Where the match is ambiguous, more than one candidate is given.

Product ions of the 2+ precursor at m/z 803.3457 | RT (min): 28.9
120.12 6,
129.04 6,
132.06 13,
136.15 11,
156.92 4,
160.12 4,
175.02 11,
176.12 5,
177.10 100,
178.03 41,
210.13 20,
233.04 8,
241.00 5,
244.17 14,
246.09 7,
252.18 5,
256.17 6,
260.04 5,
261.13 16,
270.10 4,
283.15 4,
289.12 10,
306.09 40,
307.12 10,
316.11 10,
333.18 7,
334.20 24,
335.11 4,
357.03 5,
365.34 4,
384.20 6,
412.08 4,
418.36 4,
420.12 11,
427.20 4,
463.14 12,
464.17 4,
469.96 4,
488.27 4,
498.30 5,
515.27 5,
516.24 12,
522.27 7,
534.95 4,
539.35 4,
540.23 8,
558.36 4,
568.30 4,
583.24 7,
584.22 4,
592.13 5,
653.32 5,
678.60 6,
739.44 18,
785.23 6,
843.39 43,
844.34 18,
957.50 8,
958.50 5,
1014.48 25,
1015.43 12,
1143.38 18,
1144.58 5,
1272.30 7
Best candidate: (+57.02)-FEEEGNPYYSSAR 0.55; or FE(+57.02)EEGNPYYSSAR 0.20
Precursor neutral mass: 1604.677 Da
Identified fragments, taking the likeliest candidate: immonium F = 120.12, immonium Y = 136.15, y1 = 175.02, a1 = 177.10, y2 = 246.09, a2 = 306.09, b2-H2O or y3-NH3 = 316.11, y3 = 333.18, b2 = 334.20, y4 = 420.12, b3 = 463.14, b3 13C = 464.17, y5 = 583.24, b4 = 592.13, y7 = 843.39, y7 13C = 844.34, y8 = 957.50, y8 13C = 958.50, y9 = 1014.48, y9 13C = 1015.43, y10 = 1143.38, y10 13C = 1144.58

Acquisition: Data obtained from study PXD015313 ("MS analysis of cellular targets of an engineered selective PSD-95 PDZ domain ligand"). The sample is from Rattus norvegicus. Sample details: strain: Sprague-Dawley; material: brain lysate pull-down; extract: streptavidin pull-down, in-gel tryptic digest. Proteolysis: trypsin. Fragmentation by HCD; spectra measured on Orbitrap Fusion Lumos. Fragment masses are of low resolution, good to about 0.5 m/z.